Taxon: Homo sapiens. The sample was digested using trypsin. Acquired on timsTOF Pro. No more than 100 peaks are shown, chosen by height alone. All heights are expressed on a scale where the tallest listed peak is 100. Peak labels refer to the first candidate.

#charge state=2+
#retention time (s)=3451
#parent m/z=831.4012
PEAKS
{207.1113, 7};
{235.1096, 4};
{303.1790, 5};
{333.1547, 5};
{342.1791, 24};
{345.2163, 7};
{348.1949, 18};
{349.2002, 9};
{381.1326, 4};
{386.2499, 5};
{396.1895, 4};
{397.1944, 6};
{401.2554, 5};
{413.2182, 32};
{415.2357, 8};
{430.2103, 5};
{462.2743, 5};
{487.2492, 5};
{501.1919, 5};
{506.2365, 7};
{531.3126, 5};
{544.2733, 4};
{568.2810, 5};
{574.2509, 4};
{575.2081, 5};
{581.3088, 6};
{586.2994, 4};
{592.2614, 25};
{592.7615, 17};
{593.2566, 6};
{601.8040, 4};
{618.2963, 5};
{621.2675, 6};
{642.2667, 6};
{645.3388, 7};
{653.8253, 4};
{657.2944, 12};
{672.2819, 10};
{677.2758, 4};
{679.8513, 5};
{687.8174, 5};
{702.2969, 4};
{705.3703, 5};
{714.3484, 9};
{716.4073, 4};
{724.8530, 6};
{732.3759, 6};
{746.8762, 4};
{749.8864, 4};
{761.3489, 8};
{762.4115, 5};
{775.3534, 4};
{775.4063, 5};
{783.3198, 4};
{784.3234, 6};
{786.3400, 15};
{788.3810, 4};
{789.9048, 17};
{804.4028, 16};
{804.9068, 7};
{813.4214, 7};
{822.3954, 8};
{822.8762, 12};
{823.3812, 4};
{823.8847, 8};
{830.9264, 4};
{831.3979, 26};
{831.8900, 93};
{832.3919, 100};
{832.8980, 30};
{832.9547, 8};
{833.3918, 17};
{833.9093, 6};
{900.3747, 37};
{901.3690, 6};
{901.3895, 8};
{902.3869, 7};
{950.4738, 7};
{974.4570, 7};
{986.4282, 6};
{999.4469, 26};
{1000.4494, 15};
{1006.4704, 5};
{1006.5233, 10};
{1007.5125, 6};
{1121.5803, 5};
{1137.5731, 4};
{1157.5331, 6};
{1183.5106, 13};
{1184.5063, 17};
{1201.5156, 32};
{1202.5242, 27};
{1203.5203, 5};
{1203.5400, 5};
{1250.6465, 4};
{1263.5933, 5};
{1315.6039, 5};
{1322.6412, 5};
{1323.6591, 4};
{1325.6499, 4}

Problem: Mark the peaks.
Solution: y3 +HTR at 413.2182 | y5 +ED at 657.2944 | y6 +E at 786.3400 | y7 +N at 900.3747 | y8 +V at 999.4469 | y9 +W[Oxidation] at 1201.5156 | y11²⁺ +LI at 714.3484 | b2 +SF at 235.1096 | b3 +L at 348.1949 | b6 +IW[Oxidation]V at 762.4115 | y9-H2O at 1183.5106 | y9-NH3 at 1184.5063 | y9-H2O²⁺ at 592.2614 | b5-H2O at 645.3388 | a2 at 207.1113 | p-H2O²⁺ at 822.3954 | p-NH3²⁺ at 822.8762 | p²⁺ at 831.3979 | int IW[Oxidation]V at 415.2357 | b3 isotope at 349.2002 | y9-H2O²⁺ isotope at 592.7615 | p-NH3²⁺ isotope at 823.3812 | p-NH3²⁺ 2nd isotope at 823.8847 | y8 isotope at 1000.4494 | y9 isotope at 1202.5242 | y9 2nd isotope at 1203.5203

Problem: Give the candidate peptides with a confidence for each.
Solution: SFLIW[Oxidation]VNEEDHTR, probability 0.90